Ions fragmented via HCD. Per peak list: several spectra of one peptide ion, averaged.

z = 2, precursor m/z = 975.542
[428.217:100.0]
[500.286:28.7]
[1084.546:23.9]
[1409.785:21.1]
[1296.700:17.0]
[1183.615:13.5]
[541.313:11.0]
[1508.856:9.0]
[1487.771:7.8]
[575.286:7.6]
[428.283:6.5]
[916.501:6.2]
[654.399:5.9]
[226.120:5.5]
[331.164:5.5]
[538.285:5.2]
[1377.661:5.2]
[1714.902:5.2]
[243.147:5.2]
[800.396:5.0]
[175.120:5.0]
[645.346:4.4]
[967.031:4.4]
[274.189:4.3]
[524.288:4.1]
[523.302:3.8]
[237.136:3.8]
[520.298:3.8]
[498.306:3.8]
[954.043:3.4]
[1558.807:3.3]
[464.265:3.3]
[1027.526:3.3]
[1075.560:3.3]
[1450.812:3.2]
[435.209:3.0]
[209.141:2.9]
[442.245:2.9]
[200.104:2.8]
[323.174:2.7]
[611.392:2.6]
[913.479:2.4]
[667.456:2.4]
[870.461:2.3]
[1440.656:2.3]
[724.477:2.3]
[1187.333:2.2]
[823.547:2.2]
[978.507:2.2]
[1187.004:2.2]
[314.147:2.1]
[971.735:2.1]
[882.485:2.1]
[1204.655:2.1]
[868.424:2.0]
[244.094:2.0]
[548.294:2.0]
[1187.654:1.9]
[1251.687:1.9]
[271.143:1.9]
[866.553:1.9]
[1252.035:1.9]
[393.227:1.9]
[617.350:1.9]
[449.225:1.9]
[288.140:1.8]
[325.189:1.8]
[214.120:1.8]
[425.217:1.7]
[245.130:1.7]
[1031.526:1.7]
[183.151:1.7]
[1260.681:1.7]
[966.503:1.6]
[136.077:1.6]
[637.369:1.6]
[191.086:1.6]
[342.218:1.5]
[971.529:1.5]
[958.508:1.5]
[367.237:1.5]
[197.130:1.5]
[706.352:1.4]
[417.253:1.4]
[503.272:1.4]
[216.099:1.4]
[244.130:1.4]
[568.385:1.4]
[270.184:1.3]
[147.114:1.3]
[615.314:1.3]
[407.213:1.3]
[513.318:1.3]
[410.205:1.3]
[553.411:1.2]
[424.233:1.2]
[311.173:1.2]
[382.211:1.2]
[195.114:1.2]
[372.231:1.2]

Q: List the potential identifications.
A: [Carbamyl]-GVNKVILVGNLGQDPEVR
How sure: 95%
Not ruled out: GVNK[Carbamyl]VILVGNLGQDPEVR (confidence 5%)
The site of the modification is ambiguous.

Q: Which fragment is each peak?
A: 175.120 is y1 | 200.104 is b2 | 214.120 is int. VN | 216.099 is int. QD-CO | 243.147 is int. NK | 244.094 is int. QD | 270.184 is int. LVG | 271.143 is int. VGN | 274.189 is y2 | 314.147 is b3 | 342.218 is int. VNK | 424.233 is b4-H2O | 425.217 is b4-NH3 | 442.245 is b4 | 500.286 is y4 | 513.318 is a5 | 523.302 is b5-H2O | 524.288 is b5-NH3 | 541.313 is b5 | 615.314 is y5 | 637.369 is b6-NH3 | 654.399 is b6 | 800.396 is y7 | 866.553 is b8 | 913.479 is y8 | 967.031 is precursor-NH3^2 | 1027.526 is y9 | 1084.546 is y10 | 1183.615 is y11 | 1296.700 is y12 | 1409.785 is y13 | 1450.812 is b14 | 1508.856 is y14

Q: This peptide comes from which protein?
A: Single-stranded DNA-binding protein (ssb, P0AGE0), residues 5 to 22.

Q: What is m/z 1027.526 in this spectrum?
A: Peak at m/z 1027.526, assigned y9: the last 9 residues (NLGQDPEVR), charge 1+.